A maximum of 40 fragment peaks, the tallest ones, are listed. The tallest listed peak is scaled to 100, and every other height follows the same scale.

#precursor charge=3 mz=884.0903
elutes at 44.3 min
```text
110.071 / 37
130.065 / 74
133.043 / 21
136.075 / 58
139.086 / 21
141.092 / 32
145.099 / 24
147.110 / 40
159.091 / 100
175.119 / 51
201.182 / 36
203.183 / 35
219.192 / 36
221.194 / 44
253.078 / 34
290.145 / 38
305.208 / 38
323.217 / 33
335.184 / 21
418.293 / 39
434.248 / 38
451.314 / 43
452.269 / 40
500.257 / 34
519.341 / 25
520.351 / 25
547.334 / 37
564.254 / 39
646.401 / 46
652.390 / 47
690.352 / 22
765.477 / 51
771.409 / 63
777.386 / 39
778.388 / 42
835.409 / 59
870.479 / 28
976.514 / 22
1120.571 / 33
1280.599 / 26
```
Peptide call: [+304.2054]-EIVTNDSGC[+57.0215]WSYVGTIGGM[+15.9949]QR
Est. probability: 99%
Modifications: an iTRAQ 8-plex tag on the N-terminus, carbamidomethylation on C9 and oxidation on M19 | Precursor mass error: +0.8 ppm | Cleavages seen: 10 of 20 | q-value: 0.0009 | Protein match: Metalloendopeptidase (C7M84_020532, A0A3R7QAF3) | Residues: 115-135 | Species: Penaeus vannamei | Precursor neutral mass: 2649.249 Da | Termini: one end was not made by the enzyme | Order not fixed by the main ion series: T4-D6, S7-G8, W10-V13, T15-I16, G17-Q20
Labelled peaks:
y1 +R 175.119
y5 564.254
y7 +TI 778.388
y8 +G 835.409
b1 +[+304.2054]-E 434.248
b2 +I 547.334
b3 +V 646.401
b6 +TND 976.514
b8 +SG 1120.571
b9 +C[+57.0215] 1280.599
y5-CH4SO 500.257
y8-CH4SO 771.409
a2 519.341
immonium C(cam) 133.043
immonium Y 136.075
immonium W 159.091

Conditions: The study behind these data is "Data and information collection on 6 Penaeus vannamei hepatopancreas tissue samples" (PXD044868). The sample was taken from Penaeus vannamei. Sample conditions: material: hepatopancreas; treatment: white spot syndrome virus infection; time: 12 h post infection. Digestion of the proteins employed trypsin. Which instrument? Q Exactive HF.